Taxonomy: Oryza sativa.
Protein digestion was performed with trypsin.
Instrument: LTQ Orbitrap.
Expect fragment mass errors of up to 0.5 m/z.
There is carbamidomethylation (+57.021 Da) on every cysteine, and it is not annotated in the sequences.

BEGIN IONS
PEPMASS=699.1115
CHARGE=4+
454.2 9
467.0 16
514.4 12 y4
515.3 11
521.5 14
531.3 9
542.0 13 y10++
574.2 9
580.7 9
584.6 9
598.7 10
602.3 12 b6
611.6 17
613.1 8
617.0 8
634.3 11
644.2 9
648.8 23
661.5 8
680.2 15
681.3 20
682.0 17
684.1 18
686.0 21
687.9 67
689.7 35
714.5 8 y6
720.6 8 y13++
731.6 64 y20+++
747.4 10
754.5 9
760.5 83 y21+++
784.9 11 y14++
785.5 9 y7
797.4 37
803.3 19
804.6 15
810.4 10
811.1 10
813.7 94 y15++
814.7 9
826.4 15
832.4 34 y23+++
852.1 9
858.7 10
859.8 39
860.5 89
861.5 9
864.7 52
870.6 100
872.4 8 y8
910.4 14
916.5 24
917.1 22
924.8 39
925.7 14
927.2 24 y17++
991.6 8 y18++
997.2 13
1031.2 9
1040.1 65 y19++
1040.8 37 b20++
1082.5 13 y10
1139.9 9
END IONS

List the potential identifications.
ALDSQSLPENIGETQKPLSATVEHTK - 0.99

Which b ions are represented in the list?
b6 and b20.

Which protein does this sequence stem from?
Protein RRP5 homolog (OsJ_23484, B9FW29), residues 1229 to 1254 (other genes whose proteins hold it: 2).

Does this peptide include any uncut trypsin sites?
Zero.